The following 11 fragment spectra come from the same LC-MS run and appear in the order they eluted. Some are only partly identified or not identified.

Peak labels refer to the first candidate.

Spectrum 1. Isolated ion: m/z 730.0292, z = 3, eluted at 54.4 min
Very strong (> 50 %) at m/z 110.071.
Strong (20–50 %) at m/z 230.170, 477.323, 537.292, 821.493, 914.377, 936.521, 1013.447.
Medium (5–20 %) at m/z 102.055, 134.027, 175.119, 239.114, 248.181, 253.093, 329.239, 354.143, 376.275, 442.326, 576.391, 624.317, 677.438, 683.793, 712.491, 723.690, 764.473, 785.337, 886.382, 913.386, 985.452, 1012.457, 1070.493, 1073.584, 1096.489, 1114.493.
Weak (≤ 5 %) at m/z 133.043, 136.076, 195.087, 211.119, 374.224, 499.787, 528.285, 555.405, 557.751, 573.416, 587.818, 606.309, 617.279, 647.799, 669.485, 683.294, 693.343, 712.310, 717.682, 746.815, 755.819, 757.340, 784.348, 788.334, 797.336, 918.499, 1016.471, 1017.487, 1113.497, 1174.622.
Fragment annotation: no assignments
Top hit: unidentified

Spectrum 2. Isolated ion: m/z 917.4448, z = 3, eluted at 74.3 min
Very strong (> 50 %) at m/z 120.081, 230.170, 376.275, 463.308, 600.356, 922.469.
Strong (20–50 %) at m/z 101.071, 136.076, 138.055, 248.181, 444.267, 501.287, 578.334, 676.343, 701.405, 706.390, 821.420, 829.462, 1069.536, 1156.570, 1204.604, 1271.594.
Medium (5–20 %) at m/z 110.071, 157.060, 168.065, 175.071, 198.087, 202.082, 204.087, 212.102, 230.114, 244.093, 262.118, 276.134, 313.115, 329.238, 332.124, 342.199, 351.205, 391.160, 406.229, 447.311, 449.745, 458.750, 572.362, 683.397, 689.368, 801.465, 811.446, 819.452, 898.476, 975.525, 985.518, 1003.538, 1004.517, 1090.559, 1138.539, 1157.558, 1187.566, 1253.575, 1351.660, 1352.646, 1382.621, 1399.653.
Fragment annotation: [(376.275, "y1"), (463.308, "y2"), (578.334, "y3"), (706.390, "y4"), (821.420, "y5"), (922.469, "y6"), (1069.536, "y7"), (1156.570, "y8"), (1271.594, "y9"), (1399.653, "y10"), (329.238, "b1"), (444.267, "b2"), (501.287, "b3"), (600.356, "b4"), (701.405, "b5"), (829.462, "b6"), (1090.559, "b9"), (1204.604, "b10"), (1351.660, "b11"), (689.368, "y4-NH3"), (1253.575, "y9-H2O"), (1382.621, "y10-NH3"), (683.397, "b5-H2O"), (811.446, "b6-H2O"), (898.476, "b7-H2O"), (985.518, "b8-H2O"), (1187.566, "b10-NH3"), (572.362, "a4"), (801.465, "a6"), (157.060, "internal SS-H2O"), (175.071, "internal SS"), (202.082, "internal SN"), (212.102, "internal TQ-H2O"), (230.114, "internal TQ"), (244.093, "internal QN[Deamidated]"), (262.118, "internal NF"), (276.134, "internal FQ"), (391.160, "internal FQN[Deamidated]"), (101.071, "Q immonium"), (120.081, "F immonium"), (230.170, "tag ion")]
Top hit: [TMT6plex]-VDGVTQSSSNFQN[Deamidated]SFTDQDSK[TMT6plex] [98%]
Theoretical neutral mass: 2749.3084 Da
Precursor error: +1.5 ppm
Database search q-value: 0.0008

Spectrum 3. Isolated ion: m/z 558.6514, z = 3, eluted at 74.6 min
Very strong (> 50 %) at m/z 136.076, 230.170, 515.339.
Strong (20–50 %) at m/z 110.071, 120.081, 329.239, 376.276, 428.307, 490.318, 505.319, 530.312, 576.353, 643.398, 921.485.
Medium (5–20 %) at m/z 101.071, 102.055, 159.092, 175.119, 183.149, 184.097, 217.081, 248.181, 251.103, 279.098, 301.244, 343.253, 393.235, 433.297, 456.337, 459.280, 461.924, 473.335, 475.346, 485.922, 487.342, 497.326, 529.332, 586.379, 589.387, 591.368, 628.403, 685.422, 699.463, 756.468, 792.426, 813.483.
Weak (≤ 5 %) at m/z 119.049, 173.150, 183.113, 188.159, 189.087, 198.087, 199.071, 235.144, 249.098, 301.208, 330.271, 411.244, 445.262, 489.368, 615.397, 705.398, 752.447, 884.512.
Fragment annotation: [(376.276, "y1"), (490.318, "y2"), (589.387, "y3"), (752.447, "y4"), (301.208, "b1"), (459.280, "b3"), (530.312, "b4"), (643.398, "b5"), (921.485, "b7"), (136.076, "Y immonium"), (230.170, "tag ion")]
Top hit: [TMT6plex]-ATGALYDYVNK[TMT6plex] with an M+1 precursor [99%]
Theoretical neutral mass: 1671.9238 Da
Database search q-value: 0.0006
From protein: Apolipoprotein B (APOB, E1BNR0)

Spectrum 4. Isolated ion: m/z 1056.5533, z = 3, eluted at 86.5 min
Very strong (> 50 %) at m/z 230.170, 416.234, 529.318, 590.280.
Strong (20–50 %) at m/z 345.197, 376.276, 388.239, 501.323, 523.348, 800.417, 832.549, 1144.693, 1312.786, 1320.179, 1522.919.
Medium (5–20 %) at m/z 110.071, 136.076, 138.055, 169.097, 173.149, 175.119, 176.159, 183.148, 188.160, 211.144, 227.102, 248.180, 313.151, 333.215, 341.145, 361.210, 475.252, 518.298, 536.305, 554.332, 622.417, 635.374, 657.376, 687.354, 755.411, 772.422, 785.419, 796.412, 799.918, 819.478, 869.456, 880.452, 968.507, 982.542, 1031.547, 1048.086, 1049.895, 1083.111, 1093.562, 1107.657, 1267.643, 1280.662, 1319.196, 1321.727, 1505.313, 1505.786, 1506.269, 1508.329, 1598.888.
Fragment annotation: [(376.276, "y1"), (536.305, "y2"), (635.374, "y3"), (1107.657, "y5"), (554.332, "y5^2"), (687.354, "y7^2"), (796.412, "y9^2"), (1093.562, "y15^2"), (1320.179, "y19^2"), (880.452, "y19^3"), (345.197, "b1"), (416.234, "b2"), (529.318, "b3"), (755.411, "b5"), (869.456, "b6"), (982.542, "b7"), (518.298, "y2-H2O"), (388.239, "a2"), (501.323, "a3"), (183.148, "internal IP-CO"), (211.144, "internal IP"), (227.102, "internal PE"), (341.145, "internal PEN"), (230.170, "tag ion")]
Top hit: [TMT6plex]-DAIPENLPPLTADFAEDK[TMT6plex]DVC[Carbamidomethyl]K[TMT6plex], carrying a sodium ion in place of a proton (+21.982 Da) at an undetermined site [90%]
From protein: Albumin (ALB, P02769)

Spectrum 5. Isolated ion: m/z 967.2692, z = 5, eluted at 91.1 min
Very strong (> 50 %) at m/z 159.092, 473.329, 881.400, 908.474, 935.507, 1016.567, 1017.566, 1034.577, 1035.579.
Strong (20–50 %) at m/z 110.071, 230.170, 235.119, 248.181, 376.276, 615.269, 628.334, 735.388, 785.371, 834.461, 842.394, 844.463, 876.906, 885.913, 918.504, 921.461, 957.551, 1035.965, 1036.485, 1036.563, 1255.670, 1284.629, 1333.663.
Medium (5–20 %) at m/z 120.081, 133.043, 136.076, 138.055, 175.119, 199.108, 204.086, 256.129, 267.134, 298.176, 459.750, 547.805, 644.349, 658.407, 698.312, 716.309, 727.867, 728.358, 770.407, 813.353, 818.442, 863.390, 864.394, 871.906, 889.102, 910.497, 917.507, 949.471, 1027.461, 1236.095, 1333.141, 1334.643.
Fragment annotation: [(175.119, "y1"), (908.474, "y7"), (1255.670, "y10"), (628.334, "y10^2"), (1236.095, "y21^2"), (1284.629, "y22^2"), (1333.141, "y23^2"), (889.102, "y23^3"), (921.461, "y24^3"), (644.349, "b4"), (844.463, "b6"), (957.551, "b7"), (547.805, "b8^2"), (727.867, "b11^2"), (785.371, "b12^2"), (842.394, "b13^2"), (885.913, "b14^2"), (1035.965, "b16^2"), (876.906, "b14-H2O^2"), (1027.461, "b16-NH3^2"), (110.071, "H immonium"), (133.043, "C(cam) immonium"), (159.092, "W immonium"), (230.170, "tag ion")]
Top hit: [TMT6plex]-LEGDSLIHC[Carbamidomethyl]EADNSWNPPPPTC[Carbamidomethyl]ELN[Deamidated]GC[Carbamidomethyl]LGLPHIPHALWER [55%]; [TMT6plex]-LEGDSLIHC[Carbamidomethyl]EADNSWNPPPPTC[Carbamidomethyl]ELNGC[Carbamidomethyl]LGLPHIPHALWER with an M+1 precursor [15%]

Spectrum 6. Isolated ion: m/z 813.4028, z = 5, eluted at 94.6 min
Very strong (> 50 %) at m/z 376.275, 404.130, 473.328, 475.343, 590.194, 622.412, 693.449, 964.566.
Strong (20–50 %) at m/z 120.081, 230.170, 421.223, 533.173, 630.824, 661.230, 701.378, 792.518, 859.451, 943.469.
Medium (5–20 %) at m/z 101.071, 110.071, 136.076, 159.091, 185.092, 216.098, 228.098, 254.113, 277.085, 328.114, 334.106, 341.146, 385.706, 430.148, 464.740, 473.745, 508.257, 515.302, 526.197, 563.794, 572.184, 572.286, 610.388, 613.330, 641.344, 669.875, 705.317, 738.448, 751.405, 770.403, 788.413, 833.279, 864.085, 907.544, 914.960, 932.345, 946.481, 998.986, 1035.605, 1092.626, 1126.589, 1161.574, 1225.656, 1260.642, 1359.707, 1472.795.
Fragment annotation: [(376.275, "y1"), (475.343, "y2"), (622.412, "y3"), (693.449, "y4"), (792.518, "y5"), (907.544, "y6"), (964.566, "y7"), (1035.605, "y8"), (1092.626, "y9"), (216.098, "internal SGA"), (110.071, "H immonium"), (120.081, "F immonium"), (136.076, "Y immonium"), (230.170, "tag ion")]
Top hit: [TMT6plex]-C[Carbamidomethyl]AC[Carbamidomethyl]SNHEPYFGYSGAFK[TMT6plex]C[Carbamidomethyl]LMEGAGDVAFVK[TMT6plex] with an M+3 precursor [85%]; [TMT6plex]-C[Carbamidomethyl]AC[Carbamidomethyl]SN[Deamidated]HEPYFGYSGAFK[TMT6plex]C[Carbamidomethyl]LMEGAGDVAFVK[TMT6plex] with an M+2 precursor [5%]
Theoretical neutral mass: 4058.9396 Da
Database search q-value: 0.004
From protein: Serotransferrin (TF, Q29443)

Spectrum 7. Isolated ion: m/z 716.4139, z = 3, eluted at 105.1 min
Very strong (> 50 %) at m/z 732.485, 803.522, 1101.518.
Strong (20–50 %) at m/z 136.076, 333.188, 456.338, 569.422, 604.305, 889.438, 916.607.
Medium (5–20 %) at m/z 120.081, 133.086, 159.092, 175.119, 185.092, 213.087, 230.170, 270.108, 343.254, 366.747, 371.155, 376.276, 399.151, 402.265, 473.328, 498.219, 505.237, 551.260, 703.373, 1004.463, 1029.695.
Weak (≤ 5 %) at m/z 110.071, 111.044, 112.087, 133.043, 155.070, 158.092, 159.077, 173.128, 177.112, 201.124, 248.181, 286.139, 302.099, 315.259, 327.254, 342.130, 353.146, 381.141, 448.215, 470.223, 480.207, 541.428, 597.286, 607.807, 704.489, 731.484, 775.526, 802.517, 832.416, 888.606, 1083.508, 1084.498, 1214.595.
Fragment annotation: no assignments
Top hit: no reliable match

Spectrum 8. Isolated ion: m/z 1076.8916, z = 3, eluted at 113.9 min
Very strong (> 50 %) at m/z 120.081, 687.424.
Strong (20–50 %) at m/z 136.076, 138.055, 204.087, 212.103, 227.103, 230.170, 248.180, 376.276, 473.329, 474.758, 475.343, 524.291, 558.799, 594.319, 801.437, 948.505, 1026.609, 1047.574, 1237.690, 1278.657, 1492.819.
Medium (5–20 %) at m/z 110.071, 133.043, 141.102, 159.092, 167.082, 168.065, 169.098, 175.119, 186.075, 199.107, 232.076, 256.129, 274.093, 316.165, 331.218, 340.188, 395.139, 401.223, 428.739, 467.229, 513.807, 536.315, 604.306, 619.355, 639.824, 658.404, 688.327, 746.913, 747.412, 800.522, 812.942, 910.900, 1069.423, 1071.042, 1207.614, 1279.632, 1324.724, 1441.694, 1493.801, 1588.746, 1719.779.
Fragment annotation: [(376.276, "y1"), (475.343, "y2"), (687.424, "y4"), (800.522, "y5"), (1026.609, "y7"), (513.807, "y7^2"), (1237.690, "y9"), (619.355, "y9^2"), (1324.724, "y10"), (1492.819, "y12"), (746.913, "y12^2"), (331.218, "b1"), (801.437, "b5"), (948.505, "b6"), (1047.574, "b7"), (1207.614, "b8"), (1278.657, "b9"), (1441.694, "b10"), (1588.746, "b11"), (141.102, "internal PA-CO"), (169.098, "internal PA"), (199.107, "internal PE-CO"), (212.103, "internal PN"), (227.103, "internal PE"), (232.076, "internal C[Carbamidomethyl]A"), (256.129, "internal PAS"), (340.188, "internal PEL"), (395.139, "internal C[Carbamidomethyl]AY"), (120.081, "F immonium"), (133.043, "C(cam) immonium"), (136.076, "Y immonium"), (230.170, "tag ion"), (747.412, "y12^2+i")]
Top hit: [TMT6plex]-TPMEIFVC[Carbamidomethyl]AYFM[Oxidation]PASPNPELPDVK[TMT6plex] with an M+1 precursor [90%]
Theoretical neutral mass: 3226.6158 Da
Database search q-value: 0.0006

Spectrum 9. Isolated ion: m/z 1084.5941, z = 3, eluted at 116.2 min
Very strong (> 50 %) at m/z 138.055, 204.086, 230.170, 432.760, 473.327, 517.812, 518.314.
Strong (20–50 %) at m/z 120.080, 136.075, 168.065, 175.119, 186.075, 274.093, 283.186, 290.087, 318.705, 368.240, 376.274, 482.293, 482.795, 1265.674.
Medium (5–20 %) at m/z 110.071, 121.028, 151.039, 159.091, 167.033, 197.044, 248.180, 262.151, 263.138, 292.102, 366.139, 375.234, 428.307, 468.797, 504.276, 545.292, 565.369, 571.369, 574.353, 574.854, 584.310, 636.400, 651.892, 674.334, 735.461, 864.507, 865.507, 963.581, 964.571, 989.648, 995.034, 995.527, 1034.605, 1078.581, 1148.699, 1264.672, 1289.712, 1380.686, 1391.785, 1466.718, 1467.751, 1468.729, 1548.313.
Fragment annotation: [(175.119, "y1"), (1391.785, "y13"), (1289.712, "y21^2"), (545.292, "b2"), (674.334, "b3"), (995.527, "b12^2"), (1078.581, "parent-H2O^3"), (136.075, "Y immonium"), (159.091, "W immonium"), (230.170, "tag ion")]
Top hit: [TMT6plex]-WEEPN[Deamidated]QK[TMT6plex]LYNVEATSYALLALLAR [20%]; [TMT6plex]-WEEPNQK[TMT6plex]LYN[Deamidated]VEATSYALLALLAR [15%]

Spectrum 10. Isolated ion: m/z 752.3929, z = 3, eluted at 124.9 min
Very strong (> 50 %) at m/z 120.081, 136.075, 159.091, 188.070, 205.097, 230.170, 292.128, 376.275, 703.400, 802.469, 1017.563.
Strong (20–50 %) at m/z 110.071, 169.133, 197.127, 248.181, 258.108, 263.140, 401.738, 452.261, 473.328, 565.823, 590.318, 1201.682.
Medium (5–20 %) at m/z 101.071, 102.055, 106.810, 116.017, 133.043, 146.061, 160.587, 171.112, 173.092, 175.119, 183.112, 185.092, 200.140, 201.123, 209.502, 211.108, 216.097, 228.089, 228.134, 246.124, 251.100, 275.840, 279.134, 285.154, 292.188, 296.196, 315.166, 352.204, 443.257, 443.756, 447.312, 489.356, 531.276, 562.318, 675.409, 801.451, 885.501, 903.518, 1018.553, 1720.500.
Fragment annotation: [(205.097, "y1"), (292.128, "y2"), (590.318, "b3"), (703.400, "b4"), (802.469, "b5"), (903.518, "b6"), (1017.563, "b7"), (1201.682, "b9"), (885.501, "b6-H2O"), (562.318, "a3"), (675.409, "a4"), (285.154, "internal GLN"), (315.166, "internal VTN"), (133.043, "C(cam) immonium"), (136.075, "Y immonium"), (159.091, "W immonium"), (230.170, "tag ion")]
Top hit: [TMT6plex]-LSC[Carbamidomethyl]LVTNLASYDGLNISW [90%]
Theoretical neutral mass: 2254.1507 Da
Precursor error: +2.8 ppm
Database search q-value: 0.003

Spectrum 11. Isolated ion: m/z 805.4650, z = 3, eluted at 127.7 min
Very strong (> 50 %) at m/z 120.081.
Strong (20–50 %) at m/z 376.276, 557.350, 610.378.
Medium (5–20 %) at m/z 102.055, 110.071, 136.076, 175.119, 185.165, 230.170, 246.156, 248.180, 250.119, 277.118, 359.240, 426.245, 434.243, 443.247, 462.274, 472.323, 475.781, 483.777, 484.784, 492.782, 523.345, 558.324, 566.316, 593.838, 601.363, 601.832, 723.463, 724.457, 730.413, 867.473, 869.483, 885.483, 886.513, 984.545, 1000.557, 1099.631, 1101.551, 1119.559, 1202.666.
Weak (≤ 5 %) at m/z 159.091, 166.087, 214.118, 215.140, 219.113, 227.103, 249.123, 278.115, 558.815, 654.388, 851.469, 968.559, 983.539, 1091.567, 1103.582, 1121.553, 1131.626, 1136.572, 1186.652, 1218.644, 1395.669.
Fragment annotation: [(376.276, "y1"), (523.345, "y2"), (610.378, "y3"), (723.463, "y4"), (886.513, "y5"), (1000.557, "y6"), (1099.631, "y7"), (557.350, "b3"), (885.483, "b6"), (984.545, "b7"), (1131.626, "b8"), (1202.666, "b9"), (869.483, "y5-NH3"), (983.539, "y6-NH3"), (867.473, "b6-H2O"), (214.118, "internal VN"), (219.113, "internal FA"), (250.119, "internal NY-CO"), (278.115, "internal NY"), (120.081, "F immonium"), (136.076, "Y immonium"), (230.170, "tag ion")]
Top hit: [TMT6plex]-VLDP[Oxidation]NTVFALVNYISFK[TMT6plex] [70%]

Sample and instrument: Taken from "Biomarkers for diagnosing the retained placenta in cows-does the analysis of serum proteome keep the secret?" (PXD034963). The biological source of the sample is Bos taurus. The study asked whether the serum proteome of dairy cows reveals biomarkers of retained placenta. Serum collected 12-24 h after calving from 9 cows with retained placenta and 6 with physiologic puerperium was compared by TMT-labelled LC-MS/MS, with each run holding five samples plus a pooled internal standard. Experimental condition: material: serum; time: 12-24 h after calving; mixed groups: retained placenta and physiologic puerperium samples plus pooled internal standard. Peptides were produced with trypsin as the protease. MS used: Q Exactive.